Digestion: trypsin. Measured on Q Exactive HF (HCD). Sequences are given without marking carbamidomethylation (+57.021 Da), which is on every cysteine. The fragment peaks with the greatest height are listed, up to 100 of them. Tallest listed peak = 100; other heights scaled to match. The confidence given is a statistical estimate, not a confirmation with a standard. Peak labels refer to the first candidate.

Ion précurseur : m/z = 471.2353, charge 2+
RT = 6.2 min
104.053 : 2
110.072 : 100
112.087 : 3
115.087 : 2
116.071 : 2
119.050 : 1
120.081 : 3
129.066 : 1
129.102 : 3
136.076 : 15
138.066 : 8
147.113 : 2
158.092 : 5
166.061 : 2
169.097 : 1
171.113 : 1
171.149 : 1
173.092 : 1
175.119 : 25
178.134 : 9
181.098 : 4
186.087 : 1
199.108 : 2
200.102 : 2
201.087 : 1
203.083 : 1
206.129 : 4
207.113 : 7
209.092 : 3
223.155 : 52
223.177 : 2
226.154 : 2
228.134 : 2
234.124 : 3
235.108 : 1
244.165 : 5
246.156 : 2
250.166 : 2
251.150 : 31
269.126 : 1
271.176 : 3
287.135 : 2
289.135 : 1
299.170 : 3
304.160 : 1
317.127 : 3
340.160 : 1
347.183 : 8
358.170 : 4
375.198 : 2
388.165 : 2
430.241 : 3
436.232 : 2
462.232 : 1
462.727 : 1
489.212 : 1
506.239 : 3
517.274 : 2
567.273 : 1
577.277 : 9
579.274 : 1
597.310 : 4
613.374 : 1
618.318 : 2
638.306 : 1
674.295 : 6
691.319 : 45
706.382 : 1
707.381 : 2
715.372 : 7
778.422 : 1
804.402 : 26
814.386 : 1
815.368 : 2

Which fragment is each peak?
imm(M) 104.053 | imm(H) 110.072 | imm(R-NH3) 112.087 | y1-NH3+ 158.092 | internal-AE-CO 173.092 | y1+ 175.119 | internal-NA 186.087 | internal-AE 201.087 | internal-AM 203.083 | a2+ 223.155 | internal-LN 228.134 | b2+ 251.150 | y2-NH3+ 287.135 | internal-LNA 299.170 | y2+ 304.160 | internal-NAM 317.127 | b3-H2O+ 347.183 | y3-NH3+ 358.170 | y3+ 375.198 | internal-NAMA 388.165 | b4+ 436.232 | prec-H2O++ 462.232 | y4-NH3+ 489.212 | y4+ 506.239 | b5+ 567.273 | y5+ 577.277 | b6+ 638.306 | y6-NH3+ 674.295 | y6+ 691.319 | y7+ 804.402

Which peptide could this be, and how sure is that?
1. HLNAMAER	near certain

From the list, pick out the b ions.
b2, b4, b5 and b6.

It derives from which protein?
Coiled-coil domain-containing protein 39 (CCDC39, A8IQE0), residues 95 to 102; number of other genes with the same peptide: 1.

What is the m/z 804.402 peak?
The identity of the m/z 804.402 peak is y7+: the last 7 residues (LNAMAER), charge 1+.

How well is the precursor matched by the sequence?
Theoretical m/z 471.2347; mass error +1.2 ppm.